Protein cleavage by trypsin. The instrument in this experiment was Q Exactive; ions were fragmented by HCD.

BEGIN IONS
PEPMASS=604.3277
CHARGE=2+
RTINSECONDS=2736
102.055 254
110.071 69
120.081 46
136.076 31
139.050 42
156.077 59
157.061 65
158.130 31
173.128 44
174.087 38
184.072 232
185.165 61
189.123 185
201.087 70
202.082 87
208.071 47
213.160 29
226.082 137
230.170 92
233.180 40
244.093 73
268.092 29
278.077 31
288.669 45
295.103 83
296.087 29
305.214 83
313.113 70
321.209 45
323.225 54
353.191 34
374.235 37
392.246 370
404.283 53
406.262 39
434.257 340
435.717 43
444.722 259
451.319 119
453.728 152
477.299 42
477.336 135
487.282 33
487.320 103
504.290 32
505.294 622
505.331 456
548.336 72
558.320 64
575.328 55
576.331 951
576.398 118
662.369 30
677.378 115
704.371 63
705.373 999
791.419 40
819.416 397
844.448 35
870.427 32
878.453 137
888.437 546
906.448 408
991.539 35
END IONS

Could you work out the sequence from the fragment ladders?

The neutral mass of the precursor (m/z 604.3277, 2+) is 1206.641 Da.

b series, N-terminal end first, starting from the mass of a proton (1.007):
b1 434.257: +433.250 = E with the terminal +304.21
b2 505.294: +71.037 = A
b3 576.331: +71.037 = A
b4 705.373: +129.042 = E
b5 819.416: +114.043 = N
b6 906.448: +87.032 = S
Last b -> MH+ - H2O (whole peptide): 283.19 = a stretch of undetermined residues

Result: (+304.21)-EAAENS[283.19 Da], incomplete where a mass is shown.

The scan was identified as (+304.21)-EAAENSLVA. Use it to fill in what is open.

- LVA: calculated 283.190, observed 283.19
Its calculated mass is 1206.642 Da, and the precursor gives 1206.641.

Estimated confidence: very high
Ion assignments:
mz,ion
705.373,b4+
576.331,b3+
505.294,b2+
888.437,b6-H2O+
906.448,b6+
819.416,b5+
434.257,b1+
102.055,immonium E
184.072,internal NS-H2O
189.123,y2+
226.082,internal EN-H2O
878.453,a6+
677.378,a4+
202.082,internal NS
305.214,intact tag
244.093,internal EN
548.336,a3+
201.087,internal AE
558.320,b3-H2O+
185.165,internal LV-CO
477.299,a2+
791.419,a5+
406.262,a1+
174.087,internal NS-CO
487.282,b2-H2O+
213.160,internal LV